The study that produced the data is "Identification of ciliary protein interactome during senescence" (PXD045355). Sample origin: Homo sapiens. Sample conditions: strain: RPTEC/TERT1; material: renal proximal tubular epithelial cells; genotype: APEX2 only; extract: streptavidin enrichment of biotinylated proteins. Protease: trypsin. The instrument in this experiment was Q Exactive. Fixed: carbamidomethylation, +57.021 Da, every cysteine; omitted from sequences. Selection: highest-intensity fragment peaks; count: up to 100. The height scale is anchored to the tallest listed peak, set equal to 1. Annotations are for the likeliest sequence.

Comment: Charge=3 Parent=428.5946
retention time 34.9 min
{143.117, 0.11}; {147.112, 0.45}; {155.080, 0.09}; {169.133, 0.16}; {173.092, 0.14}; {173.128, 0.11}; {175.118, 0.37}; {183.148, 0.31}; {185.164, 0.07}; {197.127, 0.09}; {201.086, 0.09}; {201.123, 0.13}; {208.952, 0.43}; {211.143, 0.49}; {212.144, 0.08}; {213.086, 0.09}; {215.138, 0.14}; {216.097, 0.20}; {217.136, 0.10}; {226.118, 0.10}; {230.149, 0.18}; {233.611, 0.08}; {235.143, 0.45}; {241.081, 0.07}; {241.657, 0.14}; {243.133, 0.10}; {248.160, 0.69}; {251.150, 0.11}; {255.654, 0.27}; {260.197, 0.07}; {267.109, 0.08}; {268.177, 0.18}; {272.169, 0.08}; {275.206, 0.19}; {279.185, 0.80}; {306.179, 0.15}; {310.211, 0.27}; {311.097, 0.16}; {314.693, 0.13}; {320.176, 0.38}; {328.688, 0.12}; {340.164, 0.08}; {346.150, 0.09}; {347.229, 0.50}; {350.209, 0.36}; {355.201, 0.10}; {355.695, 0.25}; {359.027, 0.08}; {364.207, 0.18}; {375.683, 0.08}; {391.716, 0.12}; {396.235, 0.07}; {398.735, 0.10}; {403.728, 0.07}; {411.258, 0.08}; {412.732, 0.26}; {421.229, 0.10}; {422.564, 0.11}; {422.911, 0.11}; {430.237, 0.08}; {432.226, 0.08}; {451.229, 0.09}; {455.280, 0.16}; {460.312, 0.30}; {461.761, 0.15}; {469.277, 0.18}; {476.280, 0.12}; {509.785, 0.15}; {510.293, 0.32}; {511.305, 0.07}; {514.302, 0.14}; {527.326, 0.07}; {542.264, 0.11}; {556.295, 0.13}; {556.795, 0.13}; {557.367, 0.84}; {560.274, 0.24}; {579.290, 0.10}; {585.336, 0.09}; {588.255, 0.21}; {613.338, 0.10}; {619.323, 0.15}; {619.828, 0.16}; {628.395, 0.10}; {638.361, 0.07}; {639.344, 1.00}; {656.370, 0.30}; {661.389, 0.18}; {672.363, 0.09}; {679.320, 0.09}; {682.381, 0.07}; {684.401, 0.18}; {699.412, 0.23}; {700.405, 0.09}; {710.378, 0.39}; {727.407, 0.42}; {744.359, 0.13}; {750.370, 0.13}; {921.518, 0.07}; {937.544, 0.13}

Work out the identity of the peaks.
y1 = 147.112 | int EA-CO = 173.092 | int VT-CO = 173.128 | int PL-CO = 183.148 | int EA = 201.086 | int VT = 201.123 | int PL = 211.143 | int LE-CO = 215.138 | y2-H2O = 230.149 | int LE = 243.133 | y2 = 248.160 | b4-NH3++ = 255.654 | b2-NH3 = 268.177 | y5++ = 279.185 | int PLV = 310.211 | b5-NH3++ = 320.176 | b5++ = 328.688 | y3 = 347.229 | b6-H2O++ = 355.201 | b6-NH3++ = 355.695 | b6++ = 364.207 | b7-H2O++ = 403.728 | int PLVT = 411.258 | b7++ = 412.732 | precursor-NH3+++ = 422.911 | y4 = 460.312 | b8++ = 469.277 | b9-NH3++ = 510.293 | b4 = 527.326 | y5 = 557.367 | y6 = 628.395 | b5-H2O = 638.361 | b5-NH3 = 639.344 | b5 = 656.370 | a6 = 699.412 | b6-NH3 = 710.378 | b6 = 727.407 | b8 = 937.544

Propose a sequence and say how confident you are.
KRLEEAPLVTK - 99%

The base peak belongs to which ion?
That's b5-NH3 at m/z 639.344, in other words the first 5 residues (KRLEE), charge 1+ after loss of ammonia.

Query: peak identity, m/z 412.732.
The annotation at m/z 412.732 is b7++, which stands for the first 7 residues (KRLEEAP), charge 2+.

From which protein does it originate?
Tether containing UBX domain for GLUT4 (ASPSCR1, Q9BZE9), residues 364 to 374.

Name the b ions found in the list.
b4, b5, b6, b7 and b8.